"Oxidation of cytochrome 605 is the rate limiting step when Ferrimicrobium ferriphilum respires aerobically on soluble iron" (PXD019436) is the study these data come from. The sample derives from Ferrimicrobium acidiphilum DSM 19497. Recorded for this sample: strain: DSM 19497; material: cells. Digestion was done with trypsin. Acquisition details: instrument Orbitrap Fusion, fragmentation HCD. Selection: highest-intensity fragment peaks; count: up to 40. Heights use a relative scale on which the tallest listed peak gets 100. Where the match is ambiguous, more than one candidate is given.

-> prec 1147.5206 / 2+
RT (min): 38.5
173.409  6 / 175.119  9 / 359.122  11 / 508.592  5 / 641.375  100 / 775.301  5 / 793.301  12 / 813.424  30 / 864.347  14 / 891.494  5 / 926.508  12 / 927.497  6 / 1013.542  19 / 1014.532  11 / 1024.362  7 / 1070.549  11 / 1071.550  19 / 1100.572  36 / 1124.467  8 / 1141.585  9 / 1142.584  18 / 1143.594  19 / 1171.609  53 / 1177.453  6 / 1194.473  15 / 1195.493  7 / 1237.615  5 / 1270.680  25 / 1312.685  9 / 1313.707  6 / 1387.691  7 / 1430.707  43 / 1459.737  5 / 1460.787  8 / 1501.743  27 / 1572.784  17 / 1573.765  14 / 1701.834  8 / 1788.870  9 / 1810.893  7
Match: DQDFSEAAC[+57.0215]VASSLGDPGQLAR
Reliability: 0.99
Mods: carbamidomethylation on C9
Chemical formula: C94H148N28O37S
Calculated mass: 2293.0281 Da
Precursor error: -0.6 ppm
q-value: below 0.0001
Order not shown by the fragments: D1-D3, G15-D16, P17-A21
Peak assignments: 641.375 y6 | 1171.609 y12 | 1430.707 y14 | 1100.572 y11 | 813.424 y8 | 1501.743 y15 | 1270.680 y13 | 1013.542 y10 | 1572.784 y16 | 1194.473 b11 | 864.347 b8 | 926.508 y9 | 793.301 b7 | 359.122 b3 | 1788.870 y18 | 175.119 y1 | 1701.834 y17 | 1024.362 b9 | 1177.453 b11-NH3 | 775.301 b7-H2O